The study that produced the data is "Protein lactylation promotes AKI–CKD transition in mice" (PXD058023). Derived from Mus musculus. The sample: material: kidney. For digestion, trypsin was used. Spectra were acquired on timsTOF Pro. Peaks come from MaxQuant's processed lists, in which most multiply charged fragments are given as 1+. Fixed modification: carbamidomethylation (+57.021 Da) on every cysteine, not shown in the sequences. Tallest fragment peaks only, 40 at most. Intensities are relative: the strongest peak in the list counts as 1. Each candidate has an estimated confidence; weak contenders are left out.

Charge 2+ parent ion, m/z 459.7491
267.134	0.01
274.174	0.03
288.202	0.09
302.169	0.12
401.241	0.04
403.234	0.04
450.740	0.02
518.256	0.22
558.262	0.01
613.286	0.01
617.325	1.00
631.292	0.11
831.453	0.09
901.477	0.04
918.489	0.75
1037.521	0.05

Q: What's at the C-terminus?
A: Arginine, written R.

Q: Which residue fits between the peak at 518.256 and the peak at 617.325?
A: Observed difference: 99.069. Matching residue: valine (V). Residue mass: 99.068.

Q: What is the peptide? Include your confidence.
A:
1. SK[hydroxyisobutyryl]VDDLR (0.90)

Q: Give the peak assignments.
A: 288.202 is y2+ +LR, 403.234 is y3+ +D, 518.256 is y4+ +D, 617.325 is y5+ +V, 831.453 is y6+ +K[hydroxyisobutyryl], 302.169 is b2+ +SK[hydroxyisobutyryl], 401.241 is b3+ +V, 631.292 is b5+ +DD, 613.286 is b5-H2O+, 274.174 is a2+, 450.740 is p-H2O++, 918.489 is p+

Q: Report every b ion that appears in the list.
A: b2, b3 and b5.

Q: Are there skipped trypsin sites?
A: It has none.

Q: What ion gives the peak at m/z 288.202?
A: m/z 288.202 = y2+; the last 2 residues (LR), charge 1+.